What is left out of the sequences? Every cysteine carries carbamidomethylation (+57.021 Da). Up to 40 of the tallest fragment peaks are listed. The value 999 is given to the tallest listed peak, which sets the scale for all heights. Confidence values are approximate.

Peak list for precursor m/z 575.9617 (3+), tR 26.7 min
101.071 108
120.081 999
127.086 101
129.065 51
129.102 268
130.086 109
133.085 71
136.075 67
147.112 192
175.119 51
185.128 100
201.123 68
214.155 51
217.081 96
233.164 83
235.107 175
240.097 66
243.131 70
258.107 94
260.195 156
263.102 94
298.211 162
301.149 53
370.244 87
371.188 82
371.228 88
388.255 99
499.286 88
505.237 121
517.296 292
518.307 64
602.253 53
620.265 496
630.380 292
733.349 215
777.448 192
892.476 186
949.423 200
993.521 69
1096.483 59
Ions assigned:
147.112,y1 +K
260.195,y2 +L
388.255,y3 +Q
517.296,y4 +E
630.380,y5 +L
777.448,y6 +F
892.476,y7 +D
993.521,y8 +T
301.149,b3 +KGD
505.237,b5 +GF
620.265,b6 +D
733.349,b7 +L
949.423,b9 +TD
1096.483,b10 +F
129.102,y1-H2O
130.086,y1-NH3
370.244,y3-H2O
371.228,y3-NH3
499.286,y4-H2O
602.253,b6-H2O
217.081,internal-TD
235.107,internal-FD-CO
240.097,internal-EQ-H2O
243.131,internal-LE
258.107,internal-EQ
263.102,internal-FD
371.188,internal-LEQ
101.071,Imm-Q
120.081,Imm-F
First choice: KGDGFDLTDFLEQLK
Posterior probability: 0.99
Monoisotopic mass: 1724.8621 Da; Precursor error: +0.7 ppm; Intensity explained: 85%; Bond coverage: 11 of 14; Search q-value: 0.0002; Order not fixed by the main ion series: K1-D3, G4-F5

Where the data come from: Protease for the digest: trypsin. For these measurements the instrument was Q Exactive HF and fragmentation was done by HCD.